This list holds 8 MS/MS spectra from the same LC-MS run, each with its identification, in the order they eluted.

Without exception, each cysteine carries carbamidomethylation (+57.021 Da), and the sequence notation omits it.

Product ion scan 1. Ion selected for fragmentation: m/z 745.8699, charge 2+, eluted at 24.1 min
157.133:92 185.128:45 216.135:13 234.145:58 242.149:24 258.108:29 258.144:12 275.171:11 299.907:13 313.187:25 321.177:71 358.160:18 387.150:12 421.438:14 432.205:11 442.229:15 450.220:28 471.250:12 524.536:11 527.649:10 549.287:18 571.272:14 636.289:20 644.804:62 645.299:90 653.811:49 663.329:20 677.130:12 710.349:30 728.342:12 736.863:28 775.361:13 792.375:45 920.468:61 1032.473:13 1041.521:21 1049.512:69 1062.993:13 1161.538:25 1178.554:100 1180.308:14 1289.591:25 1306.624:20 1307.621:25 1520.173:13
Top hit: ALQEEKENVESSK, 0.99
Peak labels:
157.133 92 a2
185.128 45 b2
216.135 13 y2-H2O
234.145 58 y2
242.149 24 internal LQ
258.108 29 internal QE
258.144 12 internal EK
275.171 11 unknown
299.907 13 unknown
313.187 25 b3
321.177 71 y3
358.160 18 unknown
387.150 12 internal QEE
421.438 14 unknown
432.205 11 y4-H2O
442.229 15 b4
450.220 28 y4
471.250 12 unknown
524.536 11 unknown
527.649 10 unknown
549.287 18 y5
571.272 14 b5
636.289 20 unknown
644.804 62 y11-H2O++
645.299 90 y11-NH3++
653.811 49 y11++
663.329 20 y6
677.130 12 unknown
710.349 30 y12++
728.342 12 unknown
736.863 28 prec-H2O++
775.361 13 unknown
792.375 45 y7
920.468 61 y8
1032.473 13 unknown
1041.521 21 b9
1049.512 69 y9
1062.993 13 unknown
1161.538 25 unknown
1178.554 100 y10
1180.308 14 unknown
1289.591 25 y11-NH3
1306.624 20 unknown
1307.621 25 unknown
1520.173 13 unknown

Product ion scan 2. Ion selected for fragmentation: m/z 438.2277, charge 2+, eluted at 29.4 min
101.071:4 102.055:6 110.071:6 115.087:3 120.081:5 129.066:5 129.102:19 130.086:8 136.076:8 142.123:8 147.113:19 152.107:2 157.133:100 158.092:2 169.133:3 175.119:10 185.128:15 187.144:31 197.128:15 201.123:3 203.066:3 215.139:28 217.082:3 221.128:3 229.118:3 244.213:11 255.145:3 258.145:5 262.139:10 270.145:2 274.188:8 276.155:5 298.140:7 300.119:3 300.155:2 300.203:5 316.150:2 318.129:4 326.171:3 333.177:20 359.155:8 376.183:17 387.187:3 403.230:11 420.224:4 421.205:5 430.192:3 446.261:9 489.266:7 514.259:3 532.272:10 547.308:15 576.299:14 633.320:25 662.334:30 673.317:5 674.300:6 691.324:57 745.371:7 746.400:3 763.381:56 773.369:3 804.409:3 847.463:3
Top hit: AIDSLNDK, 0.99
Peak labels:
101.071 4 unknown
102.055 6 unknown
110.071 6 unknown
115.087 3 unknown
120.081 5 unknown
129.066 5 unknown
129.102 19 y1-H2O
130.086 8 y1-NH3
136.076 8 unknown
142.123 8 unknown
147.113 19 y1
152.107 2 unknown
157.133 100 a2
158.092 2 unknown
169.133 3 unknown
175.119 10 unknown
185.128 15 b2
187.144 31 unknown
197.128 15 unknown
201.123 3 unknown
203.066 3 unknown
215.139 28 unknown
217.082 3 unknown
221.128 3 unknown
229.118 3 unknown
244.213 11 unknown
255.145 3 unknown
258.145 5 unknown
262.139 10 y2
270.145 2 unknown
274.188 8 unknown
276.155 5 unknown
298.140 7 internal IDS-H2O
300.119 3 unknown
300.155 2 b3
300.203 5 unknown
316.150 2 internal IDS
318.129 4 unknown
326.171 3 unknown
333.177 20 unknown
359.155 8 y3-NH3
376.183 17 y3
387.187 3 b4
403.230 11 unknown
420.224 4 unknown
421.205 5 unknown
430.192 3 internal DSLN
446.261 9 unknown
489.266 7 y4
514.259 3 unknown
532.272 10 unknown
547.308 15 unknown
576.299 14 y5
633.320 25 unknown
662.334 30 unknown
673.317 5 y6-H2O
674.300 6 y6-NH3
691.324 57 y6
745.371 7 unknown
746.400 3 unknown
763.381 56 unknown
773.369 3 unknown
804.409 3 y7
847.463 3 unknown

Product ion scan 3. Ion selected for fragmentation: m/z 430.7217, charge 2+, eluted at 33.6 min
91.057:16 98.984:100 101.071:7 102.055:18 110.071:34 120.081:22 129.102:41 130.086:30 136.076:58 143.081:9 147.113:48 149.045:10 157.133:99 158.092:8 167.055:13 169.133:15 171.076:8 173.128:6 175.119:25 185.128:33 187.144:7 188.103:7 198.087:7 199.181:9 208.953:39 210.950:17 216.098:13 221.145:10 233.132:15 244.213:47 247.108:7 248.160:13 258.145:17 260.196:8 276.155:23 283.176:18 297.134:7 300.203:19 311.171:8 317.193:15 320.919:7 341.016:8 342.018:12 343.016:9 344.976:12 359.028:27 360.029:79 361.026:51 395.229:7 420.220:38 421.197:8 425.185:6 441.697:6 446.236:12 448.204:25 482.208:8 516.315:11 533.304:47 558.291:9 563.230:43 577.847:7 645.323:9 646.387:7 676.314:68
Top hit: ALLDGDEK, 0.99
Peak labels:
91.057 16 unknown
98.984 100 unknown
101.071 7 unknown
102.055 18 immonium E
110.071 34 unknown
120.081 22 unknown
129.102 41 y1-H2O
130.086 30 y1-NH3
136.076 58 unknown
143.081 9 unknown
147.113 48 y1
149.045 10 unknown
157.133 99 a2
158.092 8 unknown
167.055 13 unknown
169.133 15 unknown
171.076 8 unknown
173.128 6 unknown
175.119 25 unknown
185.128 33 b2
187.144 7 unknown
188.103 7 unknown
198.087 7 unknown
199.181 9 unknown
208.953 39 unknown
210.950 17 unknown
216.098 13 unknown
221.145 10 unknown
233.132 15 unknown
244.213 47 unknown
247.108 7 unknown
248.160 13 unknown
258.145 17 y2-H2O
260.196 8 unknown
276.155 23 y2
283.176 18 unknown
297.134 7 unknown
300.203 19 unknown
311.171 8 unknown
317.193 15 unknown
320.919 7 unknown
341.016 8 unknown
342.018 12 unknown
343.016 9 unknown
344.976 12 unknown
359.028 27 unknown
360.029 79 unknown
361.026 51 unknown
395.229 7 b4-H2O
420.220 38 unknown
421.197 8 unknown
425.185 6 unknown
441.697 6 unknown
446.236 12 unknown
448.204 25 y4
482.208 8 unknown
516.315 11 unknown
533.304 47 unknown
558.291 9 unknown
563.230 43 y5
577.847 7 unknown
645.323 9 unknown
646.387 7 unknown
676.314 68 y6

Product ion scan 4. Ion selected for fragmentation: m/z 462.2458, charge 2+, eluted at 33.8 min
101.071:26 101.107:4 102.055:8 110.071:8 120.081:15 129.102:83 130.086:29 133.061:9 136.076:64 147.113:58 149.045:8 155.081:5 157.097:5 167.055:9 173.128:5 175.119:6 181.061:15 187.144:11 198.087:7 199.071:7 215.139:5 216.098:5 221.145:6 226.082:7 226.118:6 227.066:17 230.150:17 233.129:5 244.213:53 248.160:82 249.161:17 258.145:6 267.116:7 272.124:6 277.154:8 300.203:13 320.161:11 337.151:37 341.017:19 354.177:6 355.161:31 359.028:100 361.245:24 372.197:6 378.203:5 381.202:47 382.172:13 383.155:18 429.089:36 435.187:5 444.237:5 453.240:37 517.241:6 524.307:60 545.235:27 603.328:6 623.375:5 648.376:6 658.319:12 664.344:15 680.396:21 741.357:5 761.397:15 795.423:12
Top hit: QDGVYITK, 0.99
Peak labels:
101.071 26 a1
101.107 4 immonium K
102.055 8 unknown
110.071 8 unknown
120.081 15 unknown
129.102 83 y1-H2O
130.086 29 y1-NH3
133.061 9 unknown
136.076 64 immonium Y
147.113 58 y1
149.045 8 unknown
155.081 5 unknown
157.097 5 internal GV
167.055 9 unknown
173.128 5 unknown
175.119 6 unknown
181.061 15 unknown
187.144 11 internal IT-CO
198.087 7 unknown
199.071 7 unknown
215.139 5 internal IT
216.098 5 a2
221.145 6 unknown
226.082 7 b2-H2O
226.118 6 unknown
227.066 17 b2-NH3
230.150 17 y2-H2O
233.129 5 unknown
244.213 53 unknown
248.160 82 y2
249.161 17 internal YI-CO
258.145 6 unknown
267.116 7 unknown
272.124 6 internal DGV
277.154 8 internal YI
300.203 13 unknown
320.161 11 internal GVY
337.151 37 unknown
341.017 19 unknown
354.177 6 unknown
355.161 31 unknown
359.028 100 unknown
361.245 24 y3
372.197 6 unknown
378.203 5 internal YIT
381.202 47 unknown
382.172 13 b4-H2O
383.155 18 b4-NH3
429.089 36 unknown
435.187 5 internal DGVY
444.237 5 unknown
453.240 37 prec-H2O++
517.241 6 unknown
524.307 60 y4
545.235 27 b5-H2O
603.328 6 unknown
623.375 5 y5
648.376 6 unknown
658.319 12 b6-H2O
664.344 15 unknown
680.396 21 y6
741.357 5 unknown
761.397 15 unknown
795.423 12 y7

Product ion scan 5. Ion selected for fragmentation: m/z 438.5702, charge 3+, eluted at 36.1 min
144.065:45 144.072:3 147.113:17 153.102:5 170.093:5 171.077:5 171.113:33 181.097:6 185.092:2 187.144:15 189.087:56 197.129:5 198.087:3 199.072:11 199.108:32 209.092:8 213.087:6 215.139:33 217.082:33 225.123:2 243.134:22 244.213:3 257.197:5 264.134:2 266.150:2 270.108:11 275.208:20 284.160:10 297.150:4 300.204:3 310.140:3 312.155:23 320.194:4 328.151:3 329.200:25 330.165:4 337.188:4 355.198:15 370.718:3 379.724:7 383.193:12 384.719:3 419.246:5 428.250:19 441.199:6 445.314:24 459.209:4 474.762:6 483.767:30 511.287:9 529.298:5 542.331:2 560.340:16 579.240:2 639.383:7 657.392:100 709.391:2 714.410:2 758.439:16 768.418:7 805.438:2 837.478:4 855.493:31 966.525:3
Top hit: DTIEPTPDGIKK, 0.99
Peak labels:
144.065 45 unknown
144.072 3 unknown
147.113 17 y1
153.102 5 unknown
170.093 5 unknown
171.077 5 unknown
171.113 33 internal GI
181.097 6 internal PT-H2O
185.092 2 internal PD-CO
187.144 15 internal TI-CO
189.087 56 a2
197.129 5 internal TI-H2O
198.087 3 unknown
199.072 11 b2-H2O
199.108 32 internal PT
209.092 8 unknown
213.087 6 internal PD
215.139 33 internal TI
217.082 33 b2
225.123 2 internal IE-H2O
243.134 22 internal IE
244.213 3 unknown
257.197 5 y2-H2O
264.134 2 unknown
266.150 2 unknown
270.108 11 internal PDG
275.208 20 y2
284.160 10 unknown
297.150 4 unknown
300.204 3 unknown
310.140 3 internal EPT-H2O
312.155 23 b3-H2O
320.194 4 y6-H2O++
328.151 3 internal EPT
329.200 25 y6++
330.165 4 b3
337.188 4 unknown
355.198 15 unknown
370.718 3 y7-H2O++
379.724 7 y7++
383.193 12 internal PDGI
384.719 3 unknown
419.246 5 y8-H2O++
428.250 19 y8++
441.199 6 b4-H2O
445.314 24 y4
459.209 4 b4
474.762 6 unknown
483.767 30 y9-H2O++
511.287 9 internal PDGIK
529.298 5 unknown
542.331 2 y5-H2O
560.340 16 y5
579.240 2 unknown
639.383 7 y6-H2O
657.392 100 y6
709.391 2 unknown
714.410 2 unknown
758.439 16 y7
768.418 7 unknown
805.438 2 unknown
837.478 4 y8-H2O
855.493 31 y8
966.525 3 y9-H2O

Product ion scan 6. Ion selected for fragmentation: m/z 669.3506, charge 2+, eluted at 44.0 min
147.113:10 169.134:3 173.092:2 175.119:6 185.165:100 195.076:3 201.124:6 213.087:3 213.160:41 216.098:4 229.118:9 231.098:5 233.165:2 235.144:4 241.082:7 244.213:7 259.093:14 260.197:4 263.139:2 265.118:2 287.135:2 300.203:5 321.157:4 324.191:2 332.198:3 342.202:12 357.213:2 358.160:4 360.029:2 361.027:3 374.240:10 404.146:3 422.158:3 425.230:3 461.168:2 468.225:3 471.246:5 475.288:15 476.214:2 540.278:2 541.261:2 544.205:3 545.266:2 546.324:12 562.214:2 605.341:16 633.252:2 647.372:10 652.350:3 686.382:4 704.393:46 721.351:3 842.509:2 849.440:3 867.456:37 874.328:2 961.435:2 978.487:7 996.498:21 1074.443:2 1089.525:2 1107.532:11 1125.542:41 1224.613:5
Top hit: LVEEYGTATNIK, 0.99
Peak labels:
147.113 10 y1
169.134 3 unknown
173.092 2 internal TA
175.119 6 unknown
185.165 100 a2
195.076 3 unknown
201.124 6 internal VE-CO
213.087 3 unknown
213.160 41 b2
216.098 4 internal TN
229.118 9 internal VE
231.098 5 internal EE-CO
233.165 2 unknown
235.144 4 unknown
241.082 7 internal EE-H2O
244.213 7 unknown
259.093 14 internal EE
260.197 4 y2
263.139 2 unknown
265.118 2 unknown
287.135 2 internal ATN
300.203 5 unknown
321.157 4 unknown
324.191 2 y6++
332.198 3 unknown
342.202 12 b3
357.213 2 y3-NH3
358.160 4 internal VEE
360.029 2 unknown
361.027 3 unknown
374.240 10 y3
404.146 3 internal EEY-H2O
422.158 3 internal EEY
425.230 3 y8-H2O++
461.168 2 unknown
468.225 3 unknown
471.246 5 b4
475.288 15 y4
476.214 2 unknown
540.278 2 unknown
541.261 2 unknown
544.205 3 unknown
545.266 2 unknown
546.324 12 y5
562.214 2 unknown
605.341 16 unknown
633.252 2 unknown
647.372 10 y6
652.350 3 unknown
686.382 4 y7-H2O
704.393 46 y7
721.351 3 unknown
842.509 2 unknown
849.440 3 y8-H2O
867.456 37 y8
874.328 2 unknown
961.435 2 unknown
978.487 7 y9-H2O
996.498 21 y9
1074.443 2 unknown
1089.525 2 unknown
1107.532 11 y10-H2O
1125.542 41 y10
1224.613 5 y11

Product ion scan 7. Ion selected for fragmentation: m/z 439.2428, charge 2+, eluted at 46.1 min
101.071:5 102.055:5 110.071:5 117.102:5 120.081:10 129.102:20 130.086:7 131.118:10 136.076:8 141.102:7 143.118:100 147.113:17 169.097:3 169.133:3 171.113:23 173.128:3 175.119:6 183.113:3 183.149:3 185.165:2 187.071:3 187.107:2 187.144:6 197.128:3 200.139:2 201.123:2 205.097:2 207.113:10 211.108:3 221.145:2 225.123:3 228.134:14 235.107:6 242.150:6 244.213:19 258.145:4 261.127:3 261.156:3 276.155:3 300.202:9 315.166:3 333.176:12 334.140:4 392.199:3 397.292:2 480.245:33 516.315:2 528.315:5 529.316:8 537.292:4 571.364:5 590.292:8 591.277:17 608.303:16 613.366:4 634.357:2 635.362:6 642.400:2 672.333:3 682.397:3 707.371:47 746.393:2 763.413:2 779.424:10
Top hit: GIVQFGEK, 0.99
Peak labels:
101.071 5 immonium Q
102.055 5 immonium E
110.071 5 unknown
117.102 5 unknown
120.081 10 immonium F
129.102 20 y1-H2O
130.086 7 y1-NH3
131.118 10 unknown
136.076 8 unknown
141.102 7 unknown
143.118 100 a2
147.113 17 y1
169.097 3 unknown
169.133 3 unknown
171.113 23 b2
173.128 3 unknown
175.119 6 unknown
183.113 3 unknown
183.149 3 unknown
185.165 2 unknown
187.071 3 internal GE
187.107 2 unknown
187.144 6 unknown
197.128 3 unknown
200.139 2 internal VQ-CO
201.123 2 unknown
205.097 2 internal FG
207.113 10 unknown
211.108 3 unknown
221.145 2 unknown
225.123 3 unknown
228.134 14 internal VQ
235.107 6 unknown
242.150 6 unknown
244.213 19 unknown
258.145 4 y2-H2O
261.127 3 unknown
261.156 3 unknown
276.155 3 y2
300.202 9 unknown
315.166 3 y3-H2O
333.176 12 y3
334.140 4 internal FGE
392.199 3 unknown
397.292 2 unknown
480.245 33 y4
516.315 2 unknown
528.315 5 unknown
529.316 8 unknown
537.292 4 unknown
571.364 5 unknown
590.292 8 y5-H2O
591.277 17 y5-NH3
608.303 16 y5
613.366 4 unknown
634.357 2 unknown
635.362 6 unknown
642.400 2 unknown
672.333 3 unknown
682.397 3 unknown
707.371 47 y6
746.393 2 unknown
763.413 2 unknown
779.424 10 unknown

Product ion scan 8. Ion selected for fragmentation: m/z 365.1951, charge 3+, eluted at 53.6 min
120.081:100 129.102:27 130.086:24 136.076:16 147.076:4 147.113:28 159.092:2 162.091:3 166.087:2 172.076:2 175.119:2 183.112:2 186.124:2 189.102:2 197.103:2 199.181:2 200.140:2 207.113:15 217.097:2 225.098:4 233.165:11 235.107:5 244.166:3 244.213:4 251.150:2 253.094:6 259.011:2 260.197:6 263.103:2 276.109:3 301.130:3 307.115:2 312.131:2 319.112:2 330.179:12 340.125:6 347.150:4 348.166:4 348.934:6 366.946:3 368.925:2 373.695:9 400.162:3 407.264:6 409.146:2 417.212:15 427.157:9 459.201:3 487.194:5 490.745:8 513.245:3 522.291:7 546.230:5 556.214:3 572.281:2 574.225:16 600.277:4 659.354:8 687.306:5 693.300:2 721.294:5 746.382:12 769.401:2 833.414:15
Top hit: IFSSHDFLK, 0.99
Peak labels:
120.081 100 immonium F
129.102 27 y1-H2O
130.086 24 y1-NH3
136.076 16 unknown
147.076 4 unknown
147.113 28 y1
159.092 2 unknown
162.091 3 unknown
166.087 2 unknown
172.076 2 unknown
175.119 2 unknown
183.112 2 unknown
186.124 2 unknown
189.102 2 unknown
197.103 2 internal SH-CO
199.181 2 unknown
200.140 2 unknown
207.113 15 internal FS-CO
217.097 2 internal FS-H2O
225.098 4 internal SH
233.165 11 a2
235.107 5 internal FS
244.166 3 unknown
244.213 4 unknown
251.150 2 unknown
253.094 6 internal HD
259.011 2 unknown
260.197 6 y2
263.103 2 internal DF
276.109 3 unknown
301.130 3 unknown
307.115 2 unknown
312.131 2 internal SSH
319.112 2 unknown
330.179 12 y5++
340.125 6 internal SHD
347.150 4 unknown
348.166 4 unknown
348.934 6 unknown
366.946 3 unknown
368.925 2 unknown
373.695 9 y6++
400.162 3 internal HDF
407.264 6 y3
409.146 2 unknown
417.212 15 y7++
427.157 9 internal SSHD
459.201 3 internal FSSH
487.194 5 internal SHDF
490.745 8 y8++
513.245 3 internal HDFL
522.291 7 y4
546.230 5 unknown
556.214 3 unknown
572.281 2 b5
574.225 16 unknown
600.277 4 unknown
659.354 8 y5
687.306 5 b6
693.300 2 unknown
721.294 5 unknown
746.382 12 y6
769.401 2 unknown
833.414 15 y7

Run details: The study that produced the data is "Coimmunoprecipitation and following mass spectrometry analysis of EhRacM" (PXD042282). The sample derives from Entamoeba histolytica HM-1:IMSS. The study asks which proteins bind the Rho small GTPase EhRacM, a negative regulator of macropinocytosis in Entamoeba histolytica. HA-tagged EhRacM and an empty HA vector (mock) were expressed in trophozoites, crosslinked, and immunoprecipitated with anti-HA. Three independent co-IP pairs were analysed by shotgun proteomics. Conditions of this sample: strain: HM-1:IMSS; material: trophozoites; genotype: HA-EhRacM overexpression; treatment: DSP crosslinking; medium: BIS medium; extract: anti-HA co-immunoprecipitation eluate. Digestion: trypsin. For these measurements the instrument was Orbitrap Fusion Lumos.